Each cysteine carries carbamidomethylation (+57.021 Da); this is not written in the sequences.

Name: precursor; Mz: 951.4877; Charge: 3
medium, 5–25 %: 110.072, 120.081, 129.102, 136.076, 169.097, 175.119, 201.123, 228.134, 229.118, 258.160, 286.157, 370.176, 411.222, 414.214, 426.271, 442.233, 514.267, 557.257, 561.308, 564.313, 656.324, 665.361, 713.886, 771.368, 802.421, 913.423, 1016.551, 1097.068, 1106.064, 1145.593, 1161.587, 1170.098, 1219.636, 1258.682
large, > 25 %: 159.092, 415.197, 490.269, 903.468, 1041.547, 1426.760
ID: DIWVQEPESKDVPALEITHTFLER
Reliability: 0.99
Formula: C129H198N32O41; Precursor mass error: +0.7 ppm; Intensity explained: 88%; Protein's organism: Mus musculus; Neutral mass: 2851.441 Da
Peak labels: 110.072 imm(H) | 120.081 imm(F) | 159.092 imm(W) | 169.097 internal PA | 175.119 y1+ | 201.123 a2+ | 228.134 internal VQ | 229.118 b2+ | 258.160 internal WV-CO | 286.157 internal WV | 411.222 internal PALE | 414.214 internal WVQ | 415.197 b3+ | 514.267 b4+ | 557.257 internal PESKD | 564.313 y4+ | 656.324 internal PESKDV | 665.361 y5+ | 713.886 y12++ | 771.368 b6+ | 802.421 y6+ | 903.468 y7+ | 1016.551 y8+ | 1041.547 y18++ | 1097.068 y19-H2O++ | 1106.064 y19++ | 1145.593 y9+ | 1161.587 y20-NH3++ | 1170.098 y20++ | 1219.636 y21++ | 1258.682 y10+ | 1426.760 y12+

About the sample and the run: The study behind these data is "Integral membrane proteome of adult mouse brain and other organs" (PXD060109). The sample was taken from Mus musculus. Recorded for this sample: genotype: wild type; material: intestine; extract: integral membrane fraction (carbonate-extracted); time: adult. Proteins were cut into peptides with trypsin.